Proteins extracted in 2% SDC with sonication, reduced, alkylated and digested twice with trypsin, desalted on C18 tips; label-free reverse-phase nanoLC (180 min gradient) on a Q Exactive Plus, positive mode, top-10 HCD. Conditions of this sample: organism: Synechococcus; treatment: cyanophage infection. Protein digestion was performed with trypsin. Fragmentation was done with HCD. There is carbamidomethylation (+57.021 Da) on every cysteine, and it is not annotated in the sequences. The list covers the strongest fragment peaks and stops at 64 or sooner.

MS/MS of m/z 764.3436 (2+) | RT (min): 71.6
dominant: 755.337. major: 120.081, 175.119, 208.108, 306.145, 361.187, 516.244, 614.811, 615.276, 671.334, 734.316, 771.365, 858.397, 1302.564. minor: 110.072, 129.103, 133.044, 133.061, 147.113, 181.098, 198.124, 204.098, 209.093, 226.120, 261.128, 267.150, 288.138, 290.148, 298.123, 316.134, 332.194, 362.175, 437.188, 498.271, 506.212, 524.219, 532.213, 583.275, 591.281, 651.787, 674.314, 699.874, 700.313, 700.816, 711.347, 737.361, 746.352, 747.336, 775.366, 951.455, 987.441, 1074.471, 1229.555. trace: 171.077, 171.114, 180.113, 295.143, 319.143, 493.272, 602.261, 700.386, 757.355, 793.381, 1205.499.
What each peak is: 175.119: y1 | 290.148: y2 | 516.244: y4 | 674.314: y6 | 771.365: y7 | 858.397: y8 | 987.441: y9 | 1074.471: y10 | 1302.564: y12 | 651.787: y12++ | 700.313: y13++ | 226.120: b2 | 208.108: b2-H2O | 209.093: b2-NH3 | 306.145: b3-NH3 | 437.188: b4-NH3 | 524.219: b5-NH3 | 198.124: a2 | 755.337: p-H2O++ | 298.123: internal PMS-H2O | 316.134: internal PMS | 700.816: y13++ isotope
Candidates:
1. QPPMSESPGTPEDR, 0.99
Theoretical neutral mass: 1526.6671 Da
Mass error: +3.6 ppm
Backbone bonds with an ion: 10 of 13
Neutral mass: 1526.673 Da